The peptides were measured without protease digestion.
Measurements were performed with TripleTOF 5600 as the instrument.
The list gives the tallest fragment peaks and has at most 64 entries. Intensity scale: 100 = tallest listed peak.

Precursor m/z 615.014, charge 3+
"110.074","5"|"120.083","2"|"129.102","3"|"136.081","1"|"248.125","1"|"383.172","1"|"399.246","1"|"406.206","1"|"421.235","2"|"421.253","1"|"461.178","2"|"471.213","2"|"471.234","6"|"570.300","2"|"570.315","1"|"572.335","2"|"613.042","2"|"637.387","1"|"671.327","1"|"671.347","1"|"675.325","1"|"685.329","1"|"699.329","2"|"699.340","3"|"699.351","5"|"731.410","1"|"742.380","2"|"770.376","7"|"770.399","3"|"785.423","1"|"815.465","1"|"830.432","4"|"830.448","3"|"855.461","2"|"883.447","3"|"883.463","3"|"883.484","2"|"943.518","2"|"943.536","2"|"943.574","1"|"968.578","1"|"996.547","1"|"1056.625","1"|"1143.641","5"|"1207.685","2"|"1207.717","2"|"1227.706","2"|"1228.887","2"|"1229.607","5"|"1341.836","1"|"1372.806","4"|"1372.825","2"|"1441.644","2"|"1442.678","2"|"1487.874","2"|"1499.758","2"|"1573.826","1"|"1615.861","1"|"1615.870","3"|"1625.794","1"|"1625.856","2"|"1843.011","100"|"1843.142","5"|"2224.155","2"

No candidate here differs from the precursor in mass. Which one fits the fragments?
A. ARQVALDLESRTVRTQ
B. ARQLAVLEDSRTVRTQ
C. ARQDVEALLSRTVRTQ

ARQDVEALLSRTVRTQ, option C.

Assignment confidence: secure, 99%
Fragment matches: 248.125 is y2 | 1372.806 is y12 | 1615.870 is y14 | 471.234 is b4 | 570.300 is b5 | 699.340 is b6 | 770.376 is b7 | 883.463 is b8 | 996.547 is b9 | 830.448 is y7-NH3 | 943.536 is y8-NH3 | 1056.625 is y9-NH3 | 671.347 is a6 | 742.380 is a7 | 855.461 is a8 | 1843.011 is parent